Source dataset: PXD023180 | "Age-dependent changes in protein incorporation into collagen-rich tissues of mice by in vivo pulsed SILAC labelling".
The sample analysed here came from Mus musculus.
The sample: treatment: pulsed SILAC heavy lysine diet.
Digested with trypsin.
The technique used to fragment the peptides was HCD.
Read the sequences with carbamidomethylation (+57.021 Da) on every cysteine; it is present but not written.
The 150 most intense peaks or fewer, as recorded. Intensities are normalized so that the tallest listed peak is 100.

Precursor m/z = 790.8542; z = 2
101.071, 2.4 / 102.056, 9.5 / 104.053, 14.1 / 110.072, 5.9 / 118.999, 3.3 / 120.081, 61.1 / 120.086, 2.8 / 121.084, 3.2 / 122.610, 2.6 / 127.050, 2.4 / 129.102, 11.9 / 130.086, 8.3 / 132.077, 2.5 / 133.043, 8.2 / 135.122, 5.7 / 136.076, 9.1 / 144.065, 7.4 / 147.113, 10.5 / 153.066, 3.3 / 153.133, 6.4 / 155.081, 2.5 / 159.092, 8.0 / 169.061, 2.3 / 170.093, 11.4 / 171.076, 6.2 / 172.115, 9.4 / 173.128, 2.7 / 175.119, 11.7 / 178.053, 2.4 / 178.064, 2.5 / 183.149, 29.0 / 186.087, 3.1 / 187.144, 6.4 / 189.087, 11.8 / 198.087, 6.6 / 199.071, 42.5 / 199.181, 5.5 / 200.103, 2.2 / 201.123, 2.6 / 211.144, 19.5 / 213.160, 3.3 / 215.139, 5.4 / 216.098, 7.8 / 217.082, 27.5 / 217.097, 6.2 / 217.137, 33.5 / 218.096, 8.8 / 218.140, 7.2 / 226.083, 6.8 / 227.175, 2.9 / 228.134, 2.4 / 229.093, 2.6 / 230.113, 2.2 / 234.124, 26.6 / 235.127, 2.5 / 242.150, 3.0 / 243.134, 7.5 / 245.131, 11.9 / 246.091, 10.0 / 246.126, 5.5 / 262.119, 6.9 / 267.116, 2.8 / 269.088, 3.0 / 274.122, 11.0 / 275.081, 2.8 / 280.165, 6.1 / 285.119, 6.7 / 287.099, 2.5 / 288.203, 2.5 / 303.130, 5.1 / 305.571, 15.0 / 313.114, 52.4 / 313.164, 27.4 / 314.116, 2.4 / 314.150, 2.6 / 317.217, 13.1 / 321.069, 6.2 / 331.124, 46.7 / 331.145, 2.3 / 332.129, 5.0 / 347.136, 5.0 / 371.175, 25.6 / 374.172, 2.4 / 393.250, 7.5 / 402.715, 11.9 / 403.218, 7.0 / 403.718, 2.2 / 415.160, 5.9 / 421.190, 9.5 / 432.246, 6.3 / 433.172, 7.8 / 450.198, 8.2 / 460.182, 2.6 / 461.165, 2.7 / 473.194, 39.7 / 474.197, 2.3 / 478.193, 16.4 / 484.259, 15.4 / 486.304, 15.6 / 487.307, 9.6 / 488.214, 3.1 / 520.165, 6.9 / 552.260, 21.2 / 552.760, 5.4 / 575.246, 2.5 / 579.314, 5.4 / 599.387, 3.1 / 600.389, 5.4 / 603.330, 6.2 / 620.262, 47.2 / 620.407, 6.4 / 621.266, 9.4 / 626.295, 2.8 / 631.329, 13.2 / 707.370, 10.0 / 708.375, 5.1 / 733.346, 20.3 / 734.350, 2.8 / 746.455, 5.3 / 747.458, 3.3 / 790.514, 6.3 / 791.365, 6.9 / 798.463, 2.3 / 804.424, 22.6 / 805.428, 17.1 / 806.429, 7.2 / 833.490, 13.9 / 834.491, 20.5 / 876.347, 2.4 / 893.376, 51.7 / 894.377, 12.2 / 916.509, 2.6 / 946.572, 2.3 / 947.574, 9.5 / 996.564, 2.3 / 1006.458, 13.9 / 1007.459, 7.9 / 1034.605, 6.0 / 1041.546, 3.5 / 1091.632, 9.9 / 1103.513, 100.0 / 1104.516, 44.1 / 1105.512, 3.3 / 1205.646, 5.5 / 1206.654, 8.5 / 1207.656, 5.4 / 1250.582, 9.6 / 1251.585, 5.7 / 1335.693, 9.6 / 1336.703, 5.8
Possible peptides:
  DTNFPICIFCCK[Label:13C(6)], 0.99
Modified residues: a heavy SILAC label on K12 | Calculated monoisotopic mass: 1579.6929 Da | Error: +0.6 ppm | Intensity explained: 62% | Bonds covered: 10 of 11 | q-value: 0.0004 | Taxon: Mus musculus | Measured neutral mass: 1579.694 Da
Fragment ions:
120.081,imm. F
121.084,imm. F isotope
133.043,imm. C(cam)
135.122,y1-H2O+
153.133,y1+
183.149,int. PI-CO
189.087,a2+
198.087,int. TN-H2O
199.071,b2-H2O+
211.144,int. PI
216.098,int. TN
217.082,b2+
217.137,int. FP-CO
218.140,int. FP-CO isotope
234.124,int. NF-CO
235.127,int. NF-CO isotope
245.131,int. FP
246.126,int. IC-CO
262.119,int. NF
274.122,int. IC
303.130,a3+
313.114,b3-H2O+
313.164,y2+
314.116,b3-H2O+ isotope
321.069,int. CC
331.124,b3+
332.129,b3+ isotope
371.175,int. PIC
421.190,int. CIF
450.198,a4+
460.182,b4-H2O+
461.165,b4-NH3+
473.194,y3+
474.197,y3+ isotope
478.193,b4+
484.259,int. PICI
552.260,y8++
552.760,y8++ isotope
575.246,b5+
620.262,y4+
621.266,y4+ isotope
631.329,int. PICIF
733.346,y5+
734.350,y5+ isotope
791.365,int. PICIFC
876.347,y6-NH3+
893.376,y6+
894.377,y6+ isotope
1006.458,y7+
1007.459,y7+ isotope
1103.513,y8+
1104.516,y8+ isotope
1105.512,y8+ 2nd isotope
1250.582,y9+
1251.585,y9+ isotope